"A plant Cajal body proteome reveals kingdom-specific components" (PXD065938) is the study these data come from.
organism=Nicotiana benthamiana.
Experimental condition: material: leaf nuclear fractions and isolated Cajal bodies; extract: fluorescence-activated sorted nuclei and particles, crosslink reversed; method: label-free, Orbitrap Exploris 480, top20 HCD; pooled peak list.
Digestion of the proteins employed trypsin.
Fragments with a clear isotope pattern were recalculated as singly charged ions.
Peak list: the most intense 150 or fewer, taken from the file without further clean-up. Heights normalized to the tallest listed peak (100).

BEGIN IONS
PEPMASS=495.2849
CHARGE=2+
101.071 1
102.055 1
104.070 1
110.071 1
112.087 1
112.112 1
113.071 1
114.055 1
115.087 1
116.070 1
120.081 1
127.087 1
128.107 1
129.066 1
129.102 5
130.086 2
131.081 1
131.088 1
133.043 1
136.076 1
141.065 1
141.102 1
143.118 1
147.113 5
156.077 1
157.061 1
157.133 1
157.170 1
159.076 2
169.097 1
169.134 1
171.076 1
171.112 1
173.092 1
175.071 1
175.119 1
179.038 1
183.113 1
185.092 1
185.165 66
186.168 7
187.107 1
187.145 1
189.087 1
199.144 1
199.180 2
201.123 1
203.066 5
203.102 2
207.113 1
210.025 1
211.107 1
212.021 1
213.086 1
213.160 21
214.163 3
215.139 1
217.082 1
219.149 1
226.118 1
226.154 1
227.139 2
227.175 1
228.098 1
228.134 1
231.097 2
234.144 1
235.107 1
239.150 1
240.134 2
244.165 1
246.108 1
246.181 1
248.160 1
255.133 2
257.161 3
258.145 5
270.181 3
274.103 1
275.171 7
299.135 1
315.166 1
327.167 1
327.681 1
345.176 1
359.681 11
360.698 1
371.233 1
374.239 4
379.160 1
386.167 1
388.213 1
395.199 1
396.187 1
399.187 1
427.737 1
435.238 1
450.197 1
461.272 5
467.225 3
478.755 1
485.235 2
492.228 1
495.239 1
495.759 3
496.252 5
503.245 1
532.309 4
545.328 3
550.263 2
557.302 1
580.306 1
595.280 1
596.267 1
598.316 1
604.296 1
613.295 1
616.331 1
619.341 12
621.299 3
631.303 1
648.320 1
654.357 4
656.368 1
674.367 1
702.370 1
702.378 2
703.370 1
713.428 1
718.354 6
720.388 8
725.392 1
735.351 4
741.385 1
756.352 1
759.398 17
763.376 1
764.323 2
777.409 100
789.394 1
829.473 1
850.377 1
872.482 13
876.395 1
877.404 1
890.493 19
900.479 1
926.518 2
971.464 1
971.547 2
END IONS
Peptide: VLGTSASVQK (confidence 0.99)
Modifications: none
Calculated mass: 988.5553 Da
Mass error: -0.1 ppm
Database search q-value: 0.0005
Peak labels:
ion	m/z
imm(Q)	101.07
y1-18	129.10
y1-17	130.09
internal GT-28	131.08
y1-17 13C	131.09
internal GT-18	141.07
internal LG-28	143.12
y1	147.11
internal GT	159.08
internal SV-18	169.10
internal TS-18	171.08
internal LG	171.11
a2	185.17
a2 13C	186.17
internal SV	187.11
internal TS	189.09
b2	213.16
b2 13C	214.16
internal GTS-18	228.10
internal VQ	228.13
internal GTS	246.11
y2-18	257.16
y2-17	258.15
b3	270.18
y2	275.17
internal SVQ	315.17
internal SASV	345.18
y7^2	360.70
b4	371.23
y3	374.24
y4	461.27
y5	532.31
b7-18	598.32
b7	616.33
y6	619.34
y7-18	702.38
y7	720.39
y8-18	759.40
y8	777.41
y9-18	872.48
y9	890.49